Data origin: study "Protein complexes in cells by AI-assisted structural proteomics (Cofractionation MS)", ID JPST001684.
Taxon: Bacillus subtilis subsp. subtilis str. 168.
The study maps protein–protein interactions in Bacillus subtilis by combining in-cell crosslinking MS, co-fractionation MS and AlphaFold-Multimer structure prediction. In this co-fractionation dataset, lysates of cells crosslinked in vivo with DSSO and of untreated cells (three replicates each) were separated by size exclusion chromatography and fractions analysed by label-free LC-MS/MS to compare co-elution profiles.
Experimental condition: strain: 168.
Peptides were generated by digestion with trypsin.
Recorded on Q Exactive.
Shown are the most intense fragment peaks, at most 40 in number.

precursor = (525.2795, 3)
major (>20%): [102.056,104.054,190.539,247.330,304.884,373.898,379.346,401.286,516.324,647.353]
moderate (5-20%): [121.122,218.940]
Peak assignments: 647.353 y5, 102.056 Imm-E, 104.054 Imm-M, 516.324 y4, 401.286 y3
Top candidate: IDLSQAEAVMDLIR
P(correct): 0.60
Close rivals: none of these (prob. 0.40)